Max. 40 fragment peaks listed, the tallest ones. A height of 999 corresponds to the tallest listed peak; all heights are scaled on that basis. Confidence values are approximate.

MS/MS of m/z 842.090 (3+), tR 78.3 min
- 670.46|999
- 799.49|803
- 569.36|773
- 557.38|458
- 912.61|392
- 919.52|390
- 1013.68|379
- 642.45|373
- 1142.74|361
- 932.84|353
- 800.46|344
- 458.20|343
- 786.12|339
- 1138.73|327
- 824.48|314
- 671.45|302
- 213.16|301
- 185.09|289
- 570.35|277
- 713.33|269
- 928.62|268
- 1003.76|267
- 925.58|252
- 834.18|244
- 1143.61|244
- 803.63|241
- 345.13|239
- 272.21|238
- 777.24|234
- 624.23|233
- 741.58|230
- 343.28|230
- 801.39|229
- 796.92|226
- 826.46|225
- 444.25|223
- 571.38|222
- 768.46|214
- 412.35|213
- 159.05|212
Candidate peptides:
  VIIC[Carbamidomethyl]ALPGEQETAETLETPEAPR (99%)
Formula: C108H178N28O39S
Theoretical neutral mass: 2523.2527 Da
Protein match: Pre-rRNA processing protein (TGME49_225125, S8GF05)
Peak identities:
- 670.46: y_6 or b_6
- 799.49: y_7
- 569.36: y_5
- 557.38: b_5
- 912.61: y_8
- 1013.68: y_9
- 642.45: a_6
- 1142.74: y_10
- 800.46: y_7 13C
- 824.48: b_8
- 213.16: b_2
- 570.35: y_5 13C
- 925.58: a_9
- 1143.61: y_10 13C
- 272.21: y_2
- 343.28: y_3

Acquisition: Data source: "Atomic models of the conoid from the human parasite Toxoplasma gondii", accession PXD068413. The specimen is from Toxoplasma gondii. The digest was prepared with trypsin. Spectrometer: Orbitrap Eclipse. Fragments were measured at unit resolution, so match them within 0.5 m/z.